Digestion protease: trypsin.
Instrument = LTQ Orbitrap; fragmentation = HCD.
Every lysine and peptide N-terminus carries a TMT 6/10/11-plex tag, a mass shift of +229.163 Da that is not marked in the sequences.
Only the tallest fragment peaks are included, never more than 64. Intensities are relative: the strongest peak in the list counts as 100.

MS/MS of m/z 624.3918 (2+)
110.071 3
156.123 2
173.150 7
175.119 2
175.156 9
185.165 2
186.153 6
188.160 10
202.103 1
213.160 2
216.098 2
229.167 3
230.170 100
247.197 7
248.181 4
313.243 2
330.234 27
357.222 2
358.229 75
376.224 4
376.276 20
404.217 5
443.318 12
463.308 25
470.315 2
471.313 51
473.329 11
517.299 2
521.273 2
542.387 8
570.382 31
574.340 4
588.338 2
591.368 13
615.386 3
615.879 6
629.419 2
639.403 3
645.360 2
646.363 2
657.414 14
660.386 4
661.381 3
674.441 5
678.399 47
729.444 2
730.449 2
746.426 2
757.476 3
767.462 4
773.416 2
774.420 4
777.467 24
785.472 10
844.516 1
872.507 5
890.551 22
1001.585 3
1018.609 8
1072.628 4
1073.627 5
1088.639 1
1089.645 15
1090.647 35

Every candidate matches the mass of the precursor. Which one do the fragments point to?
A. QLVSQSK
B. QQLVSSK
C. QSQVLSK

A, namely QLVSQSK. Count the b and y ions that match: 12 for A, 6 for B and 6 for C.

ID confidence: 99%
Assigned peaks:
185.17	internal LV-CO
213.16	internal LV
216.10	internal SQ
230.17	whole tag
330.23	a1
358.23	b1
376.28	y1
443.32	a2
463.31	y2
471.31	b2
542.39	a3
570.38	b3
574.34	y3-NH3
591.37	y3
615.39	parent-H2O 2+
615.88	parent-NH3 2+
629.42	a4
639.40	b4-H2O
657.41	b4
660.39	y4-H2O
678.40	y4
757.48	a5
767.46	b5-H2O
777.47	y5
785.47	b5
872.51	b6
890.55	y6